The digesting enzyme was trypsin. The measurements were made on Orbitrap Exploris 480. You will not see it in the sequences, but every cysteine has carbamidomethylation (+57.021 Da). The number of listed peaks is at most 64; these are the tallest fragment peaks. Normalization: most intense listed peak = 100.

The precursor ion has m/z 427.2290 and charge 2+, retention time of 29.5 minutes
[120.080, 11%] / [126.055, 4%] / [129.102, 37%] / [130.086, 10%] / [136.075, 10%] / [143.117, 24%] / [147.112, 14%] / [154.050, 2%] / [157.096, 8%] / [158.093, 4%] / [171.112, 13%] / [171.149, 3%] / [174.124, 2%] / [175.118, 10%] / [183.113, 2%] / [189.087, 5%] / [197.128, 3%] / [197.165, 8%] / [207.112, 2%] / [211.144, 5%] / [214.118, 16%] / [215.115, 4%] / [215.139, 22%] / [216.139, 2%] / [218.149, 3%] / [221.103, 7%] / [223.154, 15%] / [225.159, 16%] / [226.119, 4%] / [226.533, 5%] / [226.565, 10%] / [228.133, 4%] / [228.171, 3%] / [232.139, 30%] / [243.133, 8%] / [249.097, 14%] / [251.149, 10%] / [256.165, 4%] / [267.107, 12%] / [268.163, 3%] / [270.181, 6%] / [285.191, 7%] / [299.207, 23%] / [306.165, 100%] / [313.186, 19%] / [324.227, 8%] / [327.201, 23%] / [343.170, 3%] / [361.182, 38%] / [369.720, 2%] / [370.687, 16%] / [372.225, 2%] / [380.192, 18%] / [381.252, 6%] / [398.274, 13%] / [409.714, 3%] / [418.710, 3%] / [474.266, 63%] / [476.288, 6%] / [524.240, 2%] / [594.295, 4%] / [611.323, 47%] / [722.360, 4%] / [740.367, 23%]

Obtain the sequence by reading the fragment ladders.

Precursor: m/z 427.2290; charge: 2+; neutral mass: 852.443 Da.

y fragments, read from the C-terminus, starting with one water and one proton (19.018):
y1 175.118: +156.100 = R
y2 232.139: +57.021 = G
y3 361.182: +129.043 = E
y4 474.266: +113.084 = L/I
y5 611.323: +137.057 = H
y6 740.367: +129.044 = E
Mass difference, last y ion to MH+: 113.08 = L/I

Stepping through the b ions from the N-terminus, beginning from a proton (1.007):
b2 243.133: +242.126 = a gap that could be E + L/I, or K + N
b3 380.192: +137.059 = H

Matched to IEHIEGR, 852.445 Da calc. Note that the steps do not separate L from I.

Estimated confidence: confident, 99%
Annotation:
306.165	y5²⁺
474.266	y4
611.323	y5
361.182	y3
232.139	y2
740.367	y6
215.139	a2
380.192	b3
370.687	y6²⁺
223.154	int. HI-CO
249.097	int. EH-H2O
267.107	int. EH
175.118	y1
251.149	int. HI
243.133	b2
158.093	y1-NH3
722.360	y6-H2O
594.295	y5-NH3
215.115	y2-NH3
343.170	y3-H2O
216.139	a2+i